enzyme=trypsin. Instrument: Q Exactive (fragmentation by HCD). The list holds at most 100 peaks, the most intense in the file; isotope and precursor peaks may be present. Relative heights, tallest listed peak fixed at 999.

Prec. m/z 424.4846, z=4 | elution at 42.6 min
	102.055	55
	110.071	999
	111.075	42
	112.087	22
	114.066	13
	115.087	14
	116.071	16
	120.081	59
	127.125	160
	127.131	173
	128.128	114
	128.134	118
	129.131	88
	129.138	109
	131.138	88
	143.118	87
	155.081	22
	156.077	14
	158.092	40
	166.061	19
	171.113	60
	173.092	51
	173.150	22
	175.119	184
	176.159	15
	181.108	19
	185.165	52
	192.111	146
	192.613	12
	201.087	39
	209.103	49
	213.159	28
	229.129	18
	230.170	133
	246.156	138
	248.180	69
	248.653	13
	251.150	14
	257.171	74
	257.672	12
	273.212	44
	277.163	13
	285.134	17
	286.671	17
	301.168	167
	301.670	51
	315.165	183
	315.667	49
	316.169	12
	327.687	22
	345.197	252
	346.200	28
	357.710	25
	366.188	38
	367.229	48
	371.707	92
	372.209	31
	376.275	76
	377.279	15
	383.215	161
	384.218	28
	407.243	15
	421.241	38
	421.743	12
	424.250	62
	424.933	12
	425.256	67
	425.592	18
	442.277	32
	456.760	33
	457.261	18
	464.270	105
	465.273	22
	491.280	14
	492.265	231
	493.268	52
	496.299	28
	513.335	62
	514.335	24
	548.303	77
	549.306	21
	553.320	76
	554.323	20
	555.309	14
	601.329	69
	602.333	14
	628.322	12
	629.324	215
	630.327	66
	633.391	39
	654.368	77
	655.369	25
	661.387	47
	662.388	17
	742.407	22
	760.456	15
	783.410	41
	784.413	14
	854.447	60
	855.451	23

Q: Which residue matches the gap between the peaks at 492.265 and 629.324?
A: For a gap of 137.059, the match is histidine (H), with residue mass 137.059.

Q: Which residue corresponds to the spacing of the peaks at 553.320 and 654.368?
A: They sit 101.048 apart, and that matches threonine (T) (residue mass 101.048).

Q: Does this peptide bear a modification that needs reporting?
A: Affirmative: a TMT 6/10/11-plex tag on the N-terminus.

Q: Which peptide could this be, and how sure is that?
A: [TMT6plex]-DFHIVAETGIHAR
Confidence in the match: confident

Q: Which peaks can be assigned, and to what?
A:
mz,ion
102.055,imm. E
110.071,imm. H
111.075,imm. H M+1
112.087,imm. R-17
120.081,imm. F
127.125,tag reporter
127.131,tag reporter
128.128,tag reporter
128.134,tag reporter
129.131,tag reporter
129.138,tag reporter
131.138,tag reporter
143.118,internal VA-28
158.092,y1-17
171.113,internal VA
173.092,internal AE-28
175.119,y1
181.108,internal HA-28
185.165,internal IV-28
192.111,y3^2+
192.613,y3^2+ M+1
201.087,internal AE
209.103,internal HA
213.159,internal IV
229.129,y2-17
230.170,intact tag
246.156,y2
248.653,y4^2+
251.150,internal HI
277.163,y5^2+
285.134,internal FH
301.670,y11^4+
315.165,b3^2+
315.667,b3^2+ M+1
316.169,b3^2+ M+2
327.687,y6^2+
345.197,b1
346.200,b1 M+1
366.188,y3-17
371.707,b4^2+
372.209,b4^2+ M+1
383.215,y3
384.218,y3 M+1
421.241,b5^2+
421.743,b5^2+ M+1
456.760,b6^2+
457.261,b6^2+ M+1
464.270,a2
465.273,a2 M+1
492.265,b2
493.268,b2 M+1
496.299,y4
553.320,y5
554.323,y5 M+1
601.329,a3
602.333,a3 M+1
629.324,b3
630.327,b3 M+1
654.368,y6
655.369,y6 M+1
742.407,b4
783.410,y7
784.413,y7 M+1
854.447,y8
855.451,y8 M+1